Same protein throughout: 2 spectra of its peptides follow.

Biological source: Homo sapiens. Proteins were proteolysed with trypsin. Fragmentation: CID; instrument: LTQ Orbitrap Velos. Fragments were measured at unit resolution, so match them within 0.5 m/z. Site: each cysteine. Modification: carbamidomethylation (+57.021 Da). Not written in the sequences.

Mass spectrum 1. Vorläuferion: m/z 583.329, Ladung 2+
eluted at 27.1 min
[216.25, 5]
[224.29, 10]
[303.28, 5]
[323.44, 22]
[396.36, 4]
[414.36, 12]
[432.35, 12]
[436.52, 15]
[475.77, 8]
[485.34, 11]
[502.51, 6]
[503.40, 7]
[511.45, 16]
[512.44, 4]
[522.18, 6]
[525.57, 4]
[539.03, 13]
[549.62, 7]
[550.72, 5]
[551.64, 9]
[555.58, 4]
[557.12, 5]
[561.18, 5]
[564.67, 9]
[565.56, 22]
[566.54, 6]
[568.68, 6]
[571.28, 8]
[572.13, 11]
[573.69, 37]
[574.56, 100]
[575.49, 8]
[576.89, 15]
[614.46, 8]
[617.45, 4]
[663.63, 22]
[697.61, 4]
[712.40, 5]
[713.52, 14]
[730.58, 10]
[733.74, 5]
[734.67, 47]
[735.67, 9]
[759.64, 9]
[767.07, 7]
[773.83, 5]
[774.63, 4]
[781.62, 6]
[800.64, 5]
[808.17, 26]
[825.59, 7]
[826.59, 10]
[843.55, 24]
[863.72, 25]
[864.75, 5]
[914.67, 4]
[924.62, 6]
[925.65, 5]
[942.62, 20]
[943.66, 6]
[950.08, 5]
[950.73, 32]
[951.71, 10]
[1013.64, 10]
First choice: SGASEANLIVAK(+6)
Confidence: very high
Peak labels:
m/z 216.25: b3
m/z 224.29: y2
m/z 303.28: b4
m/z 323.44: y3
m/z 414.36: b5-H2O
m/z 432.35: b5
m/z 436.52: y4
m/z 485.34: b6-H2O
m/z 503.40: b6
m/z 511.45: y10 2+
m/z 549.62: y5
m/z 574.56: precursor-H2O 2+
m/z 617.45: b7
m/z 663.63: y6
m/z 712.40: b8-H2O
m/z 713.52: b8-NH3
m/z 730.58: b8
m/z 734.67: y7
m/z 735.67: y7 iso1
m/z 825.59: b9-H2O
m/z 826.59: b9-NH3
m/z 843.55: b9
m/z 863.72: y8
m/z 864.75: y8 iso1
m/z 914.67: a10
m/z 924.62: b10-H2O
m/z 942.62: b10
m/z 943.66: b10 iso1
m/z 950.73: y9
m/z 951.71: y9 iso1
m/z 1013.64: b11

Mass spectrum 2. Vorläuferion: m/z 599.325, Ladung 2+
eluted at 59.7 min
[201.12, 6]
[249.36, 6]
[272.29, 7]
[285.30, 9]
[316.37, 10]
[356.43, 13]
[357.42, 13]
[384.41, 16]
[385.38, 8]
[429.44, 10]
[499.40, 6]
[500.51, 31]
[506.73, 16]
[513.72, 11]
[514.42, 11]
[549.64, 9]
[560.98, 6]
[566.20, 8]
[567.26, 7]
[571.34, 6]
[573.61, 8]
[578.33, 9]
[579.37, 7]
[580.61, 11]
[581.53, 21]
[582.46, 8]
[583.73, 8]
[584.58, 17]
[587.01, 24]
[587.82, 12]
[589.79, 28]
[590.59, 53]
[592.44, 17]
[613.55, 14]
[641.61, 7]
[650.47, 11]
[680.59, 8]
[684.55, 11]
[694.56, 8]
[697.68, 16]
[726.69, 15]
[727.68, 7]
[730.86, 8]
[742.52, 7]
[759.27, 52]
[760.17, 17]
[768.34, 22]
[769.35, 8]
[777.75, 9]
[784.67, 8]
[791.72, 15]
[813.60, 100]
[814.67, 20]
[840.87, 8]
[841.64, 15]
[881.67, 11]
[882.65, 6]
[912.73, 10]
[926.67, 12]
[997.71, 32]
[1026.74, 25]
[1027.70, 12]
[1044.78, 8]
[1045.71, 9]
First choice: AEALEDLVGFK(+6)
Confidence: very high
Peak labels:
m/z 201.12: b2
m/z 272.29: b3
m/z 285.30: y5 2+
m/z 357.42: y3
m/z 385.38: b4
m/z 499.40: y9 2+
m/z 514.42: b5
m/z 590.59: precursor-H2O 2+
m/z 684.55: y6
m/z 742.52: b7
m/z 813.60: y7
m/z 814.67: y7 iso1
m/z 841.64: b8
m/z 926.67: y8
m/z 997.71: y9
m/z 1045.71: b10

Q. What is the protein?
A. Proliferation marker protein Ki-67 (MKI67, P46013).